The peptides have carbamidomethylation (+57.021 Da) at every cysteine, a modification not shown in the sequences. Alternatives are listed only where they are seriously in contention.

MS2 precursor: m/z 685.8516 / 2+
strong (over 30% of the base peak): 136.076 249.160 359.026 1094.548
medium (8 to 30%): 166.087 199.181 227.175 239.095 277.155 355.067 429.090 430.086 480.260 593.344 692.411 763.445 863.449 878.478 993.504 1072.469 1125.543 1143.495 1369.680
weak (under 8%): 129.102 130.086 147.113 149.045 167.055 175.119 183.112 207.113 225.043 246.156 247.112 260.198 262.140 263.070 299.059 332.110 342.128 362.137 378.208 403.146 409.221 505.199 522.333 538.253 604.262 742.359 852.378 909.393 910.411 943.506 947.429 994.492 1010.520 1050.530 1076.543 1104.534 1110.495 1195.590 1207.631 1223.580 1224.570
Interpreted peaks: 136.076 -> imm(Y) | 175.119 -> y1 | 246.156 -> y2 | 249.160 -> a2 | 277.155 -> b2 | 332.110 -> internal TDD | 378.208 -> b3 | 403.146 -> internal TDDA | 409.221 -> y3 | 480.260 -> y4 | 593.344 -> y5 | 692.411 -> y6 | 763.445 -> y7 | 878.478 -> y8 | 993.504 -> y9 | 1076.543 -> y10-H2O | 1094.548 -> y10 | 1125.543 -> b10 | 1207.631 -> y11
Proposed sequence: YLTDDAVLAYAR (confidence 99%)
Modifications: none | Chemical formula: C62H95N15O20 | Theoretical neutral mass: 1369.6878 Da | Precursor error: +0.6 ppm | Share of listed intensity explained: 49% | Bonds covered: 11 of 11 | Protein's organism: Trichoplusia ni | Neutral mass: 1369.689 Da | Order taken from the database: none

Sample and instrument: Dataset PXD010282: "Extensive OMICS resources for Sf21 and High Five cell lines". Organisms in this study: Spodoptera frugiperda and Trichoplusia ni. Experimental condition: strain: High Five; material: cells; extract: tryptic peptides, high pH reversed-phase prefractionated; method: MaxQuant Andromeda peak list, HCD FTMS. Proteolytic enzyme: trypsin. Peaks come from MaxQuant's processed lists, in which most multiply charged fragments are given as 1+.